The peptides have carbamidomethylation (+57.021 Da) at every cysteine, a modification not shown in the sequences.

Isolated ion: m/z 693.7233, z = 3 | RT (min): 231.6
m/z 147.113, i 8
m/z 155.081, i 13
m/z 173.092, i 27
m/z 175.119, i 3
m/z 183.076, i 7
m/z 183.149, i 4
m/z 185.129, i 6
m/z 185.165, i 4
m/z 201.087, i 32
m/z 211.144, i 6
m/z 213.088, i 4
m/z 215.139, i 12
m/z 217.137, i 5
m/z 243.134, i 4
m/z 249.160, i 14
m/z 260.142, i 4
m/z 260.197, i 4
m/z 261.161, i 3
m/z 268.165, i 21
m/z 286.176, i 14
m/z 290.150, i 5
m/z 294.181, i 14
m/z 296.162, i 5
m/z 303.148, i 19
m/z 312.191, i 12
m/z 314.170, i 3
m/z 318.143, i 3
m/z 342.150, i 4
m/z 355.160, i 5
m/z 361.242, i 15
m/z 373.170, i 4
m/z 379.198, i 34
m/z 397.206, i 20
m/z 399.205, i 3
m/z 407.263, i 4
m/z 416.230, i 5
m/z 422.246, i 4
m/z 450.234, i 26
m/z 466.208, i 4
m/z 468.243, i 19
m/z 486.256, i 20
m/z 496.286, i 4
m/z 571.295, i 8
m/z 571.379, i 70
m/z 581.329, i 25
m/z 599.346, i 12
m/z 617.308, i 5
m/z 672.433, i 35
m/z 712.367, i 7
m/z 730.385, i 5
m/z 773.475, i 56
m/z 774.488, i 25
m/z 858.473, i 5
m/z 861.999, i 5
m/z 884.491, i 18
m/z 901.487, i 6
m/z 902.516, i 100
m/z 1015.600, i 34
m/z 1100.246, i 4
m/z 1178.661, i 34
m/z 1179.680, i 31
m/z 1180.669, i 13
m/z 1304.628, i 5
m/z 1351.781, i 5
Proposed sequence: EAITAIMK[Carbamyl]YIETTPLTIK [good]
Mods: carbamylation on K8 | Molecular formula: C94H159N21O29S | Calculated monoisotopic mass: 2078.1333 Da | Precursor mass error: +7.1 ppm | Share of listed intensity explained: 69% | Protein match: Zinc finger protein 638 (ZNF638, Q14966) | Protein's organism: Homo sapiens
Marked peaks: 147.113 -> y1 | 173.092 -> a2 | 183.076 -> b2-18 | 183.149 -> int PL-28 | 185.129 -> int AI | 201.087 -> b2 | 211.144 -> int PL | 215.139 -> int IT | 243.134 -> int IE | 260.197 -> y2 | 286.176 -> a3 | 294.181 -> int TPL-18 | 296.162 -> b3-18 | 303.148 -> int MK[Carbamyl] | 312.191 -> int TPL | 314.170 -> b3 | 361.242 -> y3 | 397.206 -> b4-18 | 416.230 -> int IMK[Carbamyl] | 466.208 -> int MK[Carbamyl]Y | 468.243 -> b5-18 | 486.256 -> b5 | 571.379 -> y5 | 581.329 -> b6-18 | 599.346 -> b6 | 672.433 -> y6 | 712.367 -> b7-18 | 730.385 -> b7 | 773.475 -> y7 | 901.487 -> b8 | 902.516 -> y8 | 1015.600 -> y9 | 1178.661 -> y10

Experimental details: The biological source of the sample is Homo sapiens. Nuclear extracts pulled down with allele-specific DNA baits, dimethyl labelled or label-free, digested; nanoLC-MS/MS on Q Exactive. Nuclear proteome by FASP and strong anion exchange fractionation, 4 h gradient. Conditions of this sample: strain: LoVo. For digestion, trypsin was used. MS/MS fragmentation: HCD.